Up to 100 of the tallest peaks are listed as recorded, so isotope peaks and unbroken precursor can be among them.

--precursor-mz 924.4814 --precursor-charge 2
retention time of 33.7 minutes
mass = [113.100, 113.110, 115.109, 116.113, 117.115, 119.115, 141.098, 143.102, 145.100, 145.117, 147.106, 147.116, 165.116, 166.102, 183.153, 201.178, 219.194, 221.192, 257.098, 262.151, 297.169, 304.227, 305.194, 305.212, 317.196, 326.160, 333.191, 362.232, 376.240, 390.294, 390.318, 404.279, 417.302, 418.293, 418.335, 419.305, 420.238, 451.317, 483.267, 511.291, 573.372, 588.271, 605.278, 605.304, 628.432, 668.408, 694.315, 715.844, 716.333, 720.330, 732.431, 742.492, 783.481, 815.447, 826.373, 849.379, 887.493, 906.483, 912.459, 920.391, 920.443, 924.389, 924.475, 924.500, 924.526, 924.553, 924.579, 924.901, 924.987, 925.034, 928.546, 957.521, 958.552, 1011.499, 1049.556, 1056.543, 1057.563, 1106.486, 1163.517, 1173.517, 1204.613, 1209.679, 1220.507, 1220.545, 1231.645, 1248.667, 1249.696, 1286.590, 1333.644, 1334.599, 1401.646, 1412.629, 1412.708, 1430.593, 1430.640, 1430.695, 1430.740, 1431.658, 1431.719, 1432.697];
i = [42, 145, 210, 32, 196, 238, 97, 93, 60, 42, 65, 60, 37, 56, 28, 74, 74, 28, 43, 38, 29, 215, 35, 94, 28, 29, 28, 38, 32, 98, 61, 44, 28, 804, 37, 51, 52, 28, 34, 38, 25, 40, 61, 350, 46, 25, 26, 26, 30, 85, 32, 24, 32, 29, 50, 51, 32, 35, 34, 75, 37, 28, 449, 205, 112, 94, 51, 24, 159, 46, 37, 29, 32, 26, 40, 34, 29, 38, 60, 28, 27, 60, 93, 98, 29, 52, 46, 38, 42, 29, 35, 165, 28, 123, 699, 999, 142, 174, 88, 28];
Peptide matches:
1. [iTRAQ8plex]-LPLGGWAEDGQSASR, 0.99
PTMs: an iTRAQ 8-plex tag on the N-terminus
Calculated mass: 1846.9480 Da
Precursor mass error: +0.1 ppm
Share of listed intensity explained: 39%
Bonds covered: 10 of 14
Observed mass: 1846.948 Da
Fragment assignments: 113.110: tag reporter, 115.109: tag reporter, 116.113: tag reporter, 117.115: tag reporter, 119.115: tag reporter, 262.151: y2, 305.212: tag ion, 333.191: y3, 418.293: b1, 588.271: y6-NH3, 605.304: y6, 628.432: b3, 715.844: y14^2, 720.330: y7, 742.492: b5, 849.379: y8, 920.391: y9, 928.546: b6, 1106.486: y10, 1163.517: y11, 1220.545: y12, 1412.629: y14-H2O, 1430.640: y14

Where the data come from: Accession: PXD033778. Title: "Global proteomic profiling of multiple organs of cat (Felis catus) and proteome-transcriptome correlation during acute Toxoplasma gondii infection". In terms of species, the sample is from Felis catus. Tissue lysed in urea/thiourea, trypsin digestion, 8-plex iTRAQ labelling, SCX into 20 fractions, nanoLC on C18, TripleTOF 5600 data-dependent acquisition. The sample: time: 7 days post-infection. Protein digestion was performed with trypsin. Spectrometer: TripleTOF 5600.